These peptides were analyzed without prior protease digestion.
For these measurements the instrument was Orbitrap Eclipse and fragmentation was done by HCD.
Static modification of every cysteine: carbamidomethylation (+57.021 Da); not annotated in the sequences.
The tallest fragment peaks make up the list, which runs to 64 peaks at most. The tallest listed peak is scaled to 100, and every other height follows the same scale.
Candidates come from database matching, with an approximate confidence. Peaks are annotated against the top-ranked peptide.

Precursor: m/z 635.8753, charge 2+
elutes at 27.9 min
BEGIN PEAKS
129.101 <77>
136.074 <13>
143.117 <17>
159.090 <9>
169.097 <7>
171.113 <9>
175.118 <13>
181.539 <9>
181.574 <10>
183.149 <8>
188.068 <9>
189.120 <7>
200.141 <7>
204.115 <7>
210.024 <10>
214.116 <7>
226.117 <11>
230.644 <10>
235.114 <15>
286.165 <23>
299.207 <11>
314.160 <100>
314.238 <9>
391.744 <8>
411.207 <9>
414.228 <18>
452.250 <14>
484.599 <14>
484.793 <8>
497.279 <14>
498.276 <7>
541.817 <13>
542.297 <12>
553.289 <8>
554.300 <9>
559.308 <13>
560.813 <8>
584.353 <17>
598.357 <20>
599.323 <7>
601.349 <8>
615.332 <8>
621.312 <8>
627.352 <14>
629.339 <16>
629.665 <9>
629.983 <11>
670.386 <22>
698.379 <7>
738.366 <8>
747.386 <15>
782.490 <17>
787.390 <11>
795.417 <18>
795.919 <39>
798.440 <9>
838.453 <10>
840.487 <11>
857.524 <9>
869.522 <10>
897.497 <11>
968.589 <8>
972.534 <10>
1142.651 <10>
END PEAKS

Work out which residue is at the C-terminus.
G, that is, glycine.

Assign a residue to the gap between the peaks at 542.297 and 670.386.
The spacing of 128.089 matches lysine (K), whose residue mass is 128.095.

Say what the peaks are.
169.097	b2-NH3
171.113	y2-H2O
189.120	y2
214.116	internal-VGG
299.207	b3
414.228	b4
484.793	b10²⁺
541.817	b12²⁺
542.297	b6
598.357	b13²⁺
627.352	precursor-NH3²⁺
670.386	b7
840.487	y10-NH3
857.524	y10
869.522	b9
968.589	b10
972.534	y11
1142.651	y13

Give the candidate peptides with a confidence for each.
KGLDGAKKAVGGLG (0.99)

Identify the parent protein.
Dermcidin (DCD, P81605), residues 68 to 81.